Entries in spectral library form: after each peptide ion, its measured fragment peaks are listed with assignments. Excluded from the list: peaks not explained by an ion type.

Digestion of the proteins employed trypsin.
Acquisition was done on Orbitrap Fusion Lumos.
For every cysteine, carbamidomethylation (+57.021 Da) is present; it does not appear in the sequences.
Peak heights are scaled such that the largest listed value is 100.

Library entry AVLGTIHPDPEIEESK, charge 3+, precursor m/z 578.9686
110.071 23 imm H
129.102 6 y1-H2O+
143.118 100 a2+
147.113 6 y1+
171.112 35 b2+
234.145 21 y2+
251.149 7 internal IH
254.149 6 internal LGT-H2O
272.160 8 internal LGT
345.176 8 y3-H2O+
363.187 4 y3+
409.218 13 internal GTIH
439.182 4 internal PDPE
492.226 9 y4+
605.312 8 y5+
717.352 6 y13-H2O++
773.890 5 y14-H2O++
813.396 4 y7-H2O+
831.408 61 y7+
946.441 5 y8+
1043.486 96 y9+
1162.544 7 y10-H2O+
1180.544 45 y10+
1394.677 4 y12+
1451.696 48 y13+
1564.783 72 y14+
Conf.: almost certain, 99%

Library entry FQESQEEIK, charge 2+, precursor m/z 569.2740
120.081 100 imm F
129.102 6 y1-H2O+
130.086 6 y1-NH3+
147.113 12 y1+
259.109 15 b2-NH3+
260.196 14 y2+
276.133 28 b2+
371.228 5 y3-H2O+
387.148 5 internal QEE
389.238 6 y3+
474.182 10 internal ESQE
518.282 9 y4+
646.339 5 y5+
733.372 31 y6+
844.402 15 y7-H2O+
862.413 83 y7+
972.461 18 y8-H2O+
990.469 7 y8+
Conf.: almost certain, 99%